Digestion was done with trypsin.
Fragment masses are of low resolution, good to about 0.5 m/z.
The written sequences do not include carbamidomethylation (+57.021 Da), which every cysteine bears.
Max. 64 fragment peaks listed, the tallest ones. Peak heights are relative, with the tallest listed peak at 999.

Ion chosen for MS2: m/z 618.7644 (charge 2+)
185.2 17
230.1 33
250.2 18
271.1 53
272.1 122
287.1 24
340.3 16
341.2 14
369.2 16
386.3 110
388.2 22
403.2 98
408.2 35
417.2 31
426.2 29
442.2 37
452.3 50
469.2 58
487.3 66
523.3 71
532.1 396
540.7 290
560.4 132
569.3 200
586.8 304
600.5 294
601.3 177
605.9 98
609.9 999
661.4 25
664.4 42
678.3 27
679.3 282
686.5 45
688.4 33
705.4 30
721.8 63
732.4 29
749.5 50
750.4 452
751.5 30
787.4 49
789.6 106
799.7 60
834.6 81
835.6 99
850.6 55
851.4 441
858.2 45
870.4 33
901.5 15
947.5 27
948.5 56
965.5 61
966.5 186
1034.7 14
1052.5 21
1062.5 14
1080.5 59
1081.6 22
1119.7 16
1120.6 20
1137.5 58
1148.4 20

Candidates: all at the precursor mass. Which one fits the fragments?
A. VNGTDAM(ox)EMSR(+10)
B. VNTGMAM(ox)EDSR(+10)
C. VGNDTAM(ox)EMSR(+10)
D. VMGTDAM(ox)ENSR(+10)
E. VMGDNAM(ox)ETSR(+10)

C
Ion types: b and y; matched: 16 for A, 7 for B, 21 for C, 9 for D and 9 for E.

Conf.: almost certain
Fragment annotation: 185.2 (y1), 271.1 (b3), 272.1 (y2), 369.2 (b4-17), 386.3 (b4), 403.2 (y3), 426.2 (y7(2+)), 469.2 (b5-18), 487.3 (b5), 532.1 (y9-18(2+) or y4), 540.7 (y9(2+)), 560.4 (y10-18(2+)), 569.3 (y10(2+)), 609.9 (p-18(2+)), 661.4 (y5-18), 679.3 (y5), 688.4 (b7-17), 705.4 (b7), 732.4 (y6-18), 750.4 (y6), 751.5 (y6 13C), 851.4 (y7), 947.5 (b9-18), 965.5 (b9), 966.5 (y8), 1052.5 (b10), 1062.5 (y9-18), 1080.5 (y9), 1081.6 (y9 13C), 1137.5 (y10)